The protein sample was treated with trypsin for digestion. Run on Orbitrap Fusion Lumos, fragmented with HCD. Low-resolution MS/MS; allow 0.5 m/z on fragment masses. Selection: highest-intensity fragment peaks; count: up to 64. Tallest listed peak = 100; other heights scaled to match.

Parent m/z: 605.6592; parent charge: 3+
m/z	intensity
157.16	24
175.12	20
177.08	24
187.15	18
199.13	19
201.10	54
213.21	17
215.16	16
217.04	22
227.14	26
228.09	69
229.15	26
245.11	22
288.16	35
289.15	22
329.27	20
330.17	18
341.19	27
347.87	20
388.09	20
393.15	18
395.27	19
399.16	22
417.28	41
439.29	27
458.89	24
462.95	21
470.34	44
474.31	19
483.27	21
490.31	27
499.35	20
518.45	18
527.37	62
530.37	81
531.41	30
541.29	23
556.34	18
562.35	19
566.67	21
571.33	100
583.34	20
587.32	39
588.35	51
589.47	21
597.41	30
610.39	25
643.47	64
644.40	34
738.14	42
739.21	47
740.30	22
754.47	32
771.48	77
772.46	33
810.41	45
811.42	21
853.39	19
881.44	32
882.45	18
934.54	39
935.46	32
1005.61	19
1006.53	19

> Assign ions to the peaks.
y1 +R at 175.12; y2 +I at 288.16; y3 +E at 417.28; y4 +L at 530.37; y5 +I at 643.47; y6 +Q at 771.48; y7 +Y at 934.54; y8 +A at 1005.61; y13++ at 738.14; b2 +VQ at 228.09; b3 +I at 341.19; b6 +PDG at 610.39; b8 +EA at 810.41; b9 +A at 881.44; y1-H2O at 157.16; y4 isotope at 531.41; y5 isotope at 644.40; y6 isotope at 772.46; b8 isotope at 811.42; b9 isotope at 882.45

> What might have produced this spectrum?
VQIPDGEAAYQILEIR [very high, 99%]

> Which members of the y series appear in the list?
y1, y2, y3, y4, y5, y6, y7, y8 and y13.

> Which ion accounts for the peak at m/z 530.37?
What appears at m/z 530.37 is y4, namely the last 4 residues (LEIR), charge 1+.

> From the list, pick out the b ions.
b2, b3, b6, b8 and b9.